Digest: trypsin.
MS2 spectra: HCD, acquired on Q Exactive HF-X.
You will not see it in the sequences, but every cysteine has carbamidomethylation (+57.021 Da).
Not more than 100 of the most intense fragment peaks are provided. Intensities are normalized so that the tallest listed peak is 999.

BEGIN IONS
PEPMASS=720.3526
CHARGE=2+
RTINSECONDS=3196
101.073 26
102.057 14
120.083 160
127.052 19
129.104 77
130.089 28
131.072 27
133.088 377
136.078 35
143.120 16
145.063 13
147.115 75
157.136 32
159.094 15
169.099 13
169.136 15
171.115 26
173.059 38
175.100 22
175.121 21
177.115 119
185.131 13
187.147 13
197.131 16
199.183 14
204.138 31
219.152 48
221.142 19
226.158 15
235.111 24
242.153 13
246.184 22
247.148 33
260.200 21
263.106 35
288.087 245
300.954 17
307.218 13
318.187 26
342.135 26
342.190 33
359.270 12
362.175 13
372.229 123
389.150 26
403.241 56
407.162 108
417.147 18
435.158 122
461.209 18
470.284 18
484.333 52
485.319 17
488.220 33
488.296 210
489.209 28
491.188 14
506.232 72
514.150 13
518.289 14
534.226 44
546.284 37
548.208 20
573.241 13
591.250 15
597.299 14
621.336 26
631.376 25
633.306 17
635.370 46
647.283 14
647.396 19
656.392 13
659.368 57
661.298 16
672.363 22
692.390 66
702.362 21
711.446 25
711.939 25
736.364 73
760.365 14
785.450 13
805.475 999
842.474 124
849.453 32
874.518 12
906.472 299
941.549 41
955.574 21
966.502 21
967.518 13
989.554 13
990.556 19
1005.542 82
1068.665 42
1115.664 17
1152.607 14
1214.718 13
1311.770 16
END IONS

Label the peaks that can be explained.
y1 147.12, y2 246.18, y3 359.27, y5 621.34, y6 736.36, y7 849.45, y8 906.47, y9 1005.54, y10 1152.61, b2 173.06, b3 288.09, b4 435.16, b5 534.23, b6 591.25, y1-H2O 129.10, y1-NH3 130.09, y6-CH4SO 672.36, y7-CH4SO 785.45, y8-CH4SO 842.47, y9-CH4SO 941.55, b4-H2O 417.15, b6-H2O 573.24, a2 145.06, a4 407.16, a5 506.23, internal DFV 362.18, internal IDM[+15.9949]D 491.19, imm. F 120.08

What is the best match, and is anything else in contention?
  N[+0.9840]GDFVGIDM[+15.9949]DIVK (99%)